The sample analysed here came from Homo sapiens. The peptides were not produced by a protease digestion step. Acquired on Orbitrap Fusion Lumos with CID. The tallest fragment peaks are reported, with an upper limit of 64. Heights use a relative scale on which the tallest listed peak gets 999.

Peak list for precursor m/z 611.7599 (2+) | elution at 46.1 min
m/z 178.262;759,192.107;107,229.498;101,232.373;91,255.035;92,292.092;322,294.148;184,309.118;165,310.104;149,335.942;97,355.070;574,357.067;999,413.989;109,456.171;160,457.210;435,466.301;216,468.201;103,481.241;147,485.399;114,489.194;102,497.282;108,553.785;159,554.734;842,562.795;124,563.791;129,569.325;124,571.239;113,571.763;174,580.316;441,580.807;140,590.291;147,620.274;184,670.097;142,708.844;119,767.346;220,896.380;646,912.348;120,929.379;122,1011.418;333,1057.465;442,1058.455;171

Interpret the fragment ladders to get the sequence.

Precursor record: m/z 611.7599 | charge 2+ | neutral mass 1221.505 Da.

Series: y; read from: C-terminus; start: water plus a proton (19.018):
y2 294.148: +275.130 = a mass that would fit F + Q, or K + M(+15.99)
y3 457.210: +163.062 = Y
y4 620.274: +163.064 = Y
y5 767.346: +147.072 = F
y6 896.380: +129.034 = E
y7 1011.418: +115.038 = D
How far from the last y ion to MH+? 211.09 = a mass that would fit N + P

Reading the b ions from the N-terminus, with a proton (1.007) as the start:
b? 456.171: +455.164 = an open gap
b? 929.379: +473.208 = an open gap
b? 1057.465: +128.086 = K
Remaining mass between the last b ion and MH+ - H2O: 147.04 = M(+15.99)

From these steps alone: <gap 211.09>DEFYYKM(ox).

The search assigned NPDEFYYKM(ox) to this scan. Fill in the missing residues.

NP accounts for the 211.09 gap (calc. 211.096).
Its calculated mass is 1221.501 Da, and the precursor gives 1221.505.

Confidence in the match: confident
Peak identities:
y2: 294.148
b3-H2O: 309.118
b3-NH3: 310.104
b4: 456.171
y3: 457.210
internal PDEF: 489.194
y8++: 554.734
y4: 620.274
y5: 767.346
y6: 896.380
b7-NH3: 912.348
b7: 929.379
y7: 1011.418
b8: 1057.465